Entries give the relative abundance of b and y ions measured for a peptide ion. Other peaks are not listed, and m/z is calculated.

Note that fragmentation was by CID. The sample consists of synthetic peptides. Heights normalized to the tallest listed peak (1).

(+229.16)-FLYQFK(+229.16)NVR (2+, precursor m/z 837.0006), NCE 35
1183.678:1.00 = y7
1296.763:0.85 = y8
377.239:0.71 = b1
490.323:0.68 = b2
749.945:0.57 = b8²⁺
1498.882:0.55 = b8
1020.615:0.51 = y6
700.411:0.43 = b7²⁺
653.386:0.42 = b3
781.445:0.41 = b4
892.557:0.41 = y5
745.488:0.27 = y4
1399.814:0.21 = b7
643.389:0.19 = b6²⁺
648.885:0.19 = y8²⁺
928.513:0.15 = b5
1285.771:0.14 = b6
592.343:0.11 = y7²⁺
388.230:0.08 = y3
274.187:0.03 = y2
510.811:0.03 = y6²⁺
446.782:0.02 = y5²⁺

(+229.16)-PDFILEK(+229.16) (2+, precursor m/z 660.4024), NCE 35
442.250:1.00 = b2
878.555:0.89 = y5
376.276:0.33 = y1
618.402:0.32 = y3
944.529:0.24 = b6
589.318:0.23 = b3
702.402:0.21 = b4
505.318:0.17 = y2
731.486:0.17 = y4
815.486:0.15 = b5
993.582:0.05 = y6

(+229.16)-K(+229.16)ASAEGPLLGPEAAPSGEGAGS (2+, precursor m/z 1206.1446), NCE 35
1325.819:1.00 = b9
1751.010:0.80 = b14
1153.623:0.66 = b21²⁺
661.279:0.59 = y8
1086.470:0.46 = y13
945.577:0.42 = b5
1382.841:0.39 = b10
1125.113:0.34 = b20²⁺
876.009:0.33 = b14²⁺
1029.448:0.33 = y12
1002.598:0.30 = b6
1061.083:0.27 = b18²⁺
1679.973:0.25 = b13
840.490:0.23 = b13²⁺
816.534:0.18 = b4
804.972:0.17 = b12²⁺
732.316:0.15 = y9
1212.735:0.15 = b8
745.497:0.14 = b3
1089.594:0.14 = b19²⁺
1608.936:0.14 = b12
587.428:0.12 = b1
1099.651:0.12 = b7
1409.691:0.12 = y16
996.562:0.11 = b17²⁺
1466.712:0.11 = y17
968.051:0.10 = b16²⁺
803.353:0.08 = y10
924.535:0.08 = b15²⁺
658.465:0.06 = b2
932.396:0.05 = y11
1595.755:0.05 = y18
564.226:0.04 = y7
1824.861:0.04 = y21
740.450:0.03 = b11²⁺
1753.824:0.03 = y20
477.194:0.02 = y6
1848.063:0.02 = b15
420.173:0.01 = y5
1312.638:0.01 = y15
1479.894:0.01 = b11
1935.095:0.01 = b16

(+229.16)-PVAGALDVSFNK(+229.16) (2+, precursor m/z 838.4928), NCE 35
823.488:1.00 = y5
853.498:0.36 = b7
1179.657:0.24 = y9
724.419:0.19 = y4
1250.694:0.18 = y10
625.387:0.16 = b5
938.514:0.16 = y6
426.291:0.15 = b2
1051.599:0.15 = y7
952.567:0.14 = b8
497.328:0.13 = b3
376.276:0.12 = y1
738.471:0.12 = b6
554.350:0.10 = b4
490.319:0.08 = y2
1300.710:0.08 = b11
637.387:0.07 = y3
1122.636:0.06 = y8
1039.599:0.05 = b9
1186.667:0.03 = b10
1349.763:0.03 = y11
469.761:0.02 = y6²⁺
561.821:0.02 = y8²⁺
675.385:0.02 = y11²⁺

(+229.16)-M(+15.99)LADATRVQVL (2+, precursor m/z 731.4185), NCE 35
786.483:1.00 = y7
665.871:0.50 = b10²⁺
676.354:0.50 = b4
616.337:0.33 = b9²⁺